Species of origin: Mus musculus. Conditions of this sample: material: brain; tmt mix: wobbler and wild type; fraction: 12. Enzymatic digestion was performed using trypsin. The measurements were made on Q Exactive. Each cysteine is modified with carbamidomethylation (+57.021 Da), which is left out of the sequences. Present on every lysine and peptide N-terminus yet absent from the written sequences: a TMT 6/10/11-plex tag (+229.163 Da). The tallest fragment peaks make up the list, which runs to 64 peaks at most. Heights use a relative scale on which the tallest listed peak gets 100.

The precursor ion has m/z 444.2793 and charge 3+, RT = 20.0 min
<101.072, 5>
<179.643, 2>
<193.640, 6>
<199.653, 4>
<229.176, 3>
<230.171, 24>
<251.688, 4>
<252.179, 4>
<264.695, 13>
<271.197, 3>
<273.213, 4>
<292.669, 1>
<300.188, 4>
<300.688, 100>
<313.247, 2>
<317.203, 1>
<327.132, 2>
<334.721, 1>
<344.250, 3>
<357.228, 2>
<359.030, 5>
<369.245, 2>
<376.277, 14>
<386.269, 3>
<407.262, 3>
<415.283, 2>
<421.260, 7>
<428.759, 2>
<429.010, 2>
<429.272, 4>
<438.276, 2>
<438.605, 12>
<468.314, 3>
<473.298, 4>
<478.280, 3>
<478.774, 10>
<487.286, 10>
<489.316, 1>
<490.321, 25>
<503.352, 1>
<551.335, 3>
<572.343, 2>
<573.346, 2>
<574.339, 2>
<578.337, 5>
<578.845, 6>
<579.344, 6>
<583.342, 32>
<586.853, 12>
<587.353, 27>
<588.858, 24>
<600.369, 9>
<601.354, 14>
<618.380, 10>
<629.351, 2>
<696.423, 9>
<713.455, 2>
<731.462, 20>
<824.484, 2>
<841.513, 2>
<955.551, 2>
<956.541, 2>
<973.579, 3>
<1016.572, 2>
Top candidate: RVDIQNK
Assignment confidence: 0.99
Runners-up: none close
Elemental formula: C52[13C]8H105N15[15N]2O16
Precursor error: +2.0 ppm
Matched intensity: 62%
Backbone bonds with an ion: 5 of 6
Residues whose order the peaks leave open: V2-D3
Identified fragments: 300.688 (b3^2), 583.342 (b3-NH3), 490.321 (y2), 230.171 (tag ion), 731.462 (y4), 601.354 (y3-NH3), 376.277 (y1), 438.605 (precursor-NH3^3), 618.380 (y3), 600.369 (b3), 696.423 (b4-NH3), 421.260 (b5^2), 193.640 (b1^2), 101.072 (immonium Q), 473.298 (y2-NH3), 478.280 (b6^2), 386.269 (b1), 468.314 (b2-NH3), 713.455 (b4), 438.276 (precursor-H2O^3), 841.513 (b5), 357.228 (b4^2), 824.484 (b5-NH3), 955.551 (b6)